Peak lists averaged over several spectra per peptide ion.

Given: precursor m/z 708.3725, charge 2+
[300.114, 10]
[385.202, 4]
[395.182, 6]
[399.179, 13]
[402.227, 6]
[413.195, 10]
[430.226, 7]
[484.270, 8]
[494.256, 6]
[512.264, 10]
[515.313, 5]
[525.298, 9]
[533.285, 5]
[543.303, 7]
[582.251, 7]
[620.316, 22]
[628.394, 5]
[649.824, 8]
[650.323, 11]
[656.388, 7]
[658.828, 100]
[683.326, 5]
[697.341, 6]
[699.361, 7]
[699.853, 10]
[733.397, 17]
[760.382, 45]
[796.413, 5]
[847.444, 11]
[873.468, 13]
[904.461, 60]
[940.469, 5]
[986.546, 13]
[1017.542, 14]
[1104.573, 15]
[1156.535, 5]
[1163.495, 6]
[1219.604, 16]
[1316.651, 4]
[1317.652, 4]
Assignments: 533.285 is y5, 620.316 is y6 +S, 733.397 is y7 +L, 847.444 is y8 +N, 904.461 is y9 +G, 1017.542 is y10 +I, 1104.573 is y11 +S, 1219.604 is y12 +D, 1316.651 is y13 +P, 658.828 is y13++, 399.179 is b4, 512.264 is b5 +I, 683.326 is b7 +GN, 796.413 is b8 +L, 940.469 is b10 +SG, 1156.535 is b12 +SE, 649.824 is y13-H2O++, 494.256 is b5-H2O, 484.270 is a5, 699.361 is precursor-H2O++, 699.853 is precursor-NH3++, 300.114 is PDS internal, 413.195 is PDSI internal, 650.323 is y13-H2O++ isotope, 1317.652 is y13 isotope
Peptide matches:
#1 VPDSIGNLSGSELK [almost certain, 99%]
PTMs: none | Formula: C60H102N16O23 | Theoretical neutral mass: 1414.7304 Da | Explained intensity: 72% | Order not fixed by the main ion series: S11-E12, L13-K14

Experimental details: Organism of origin: Zea mays. Peptides were fragmented with CID.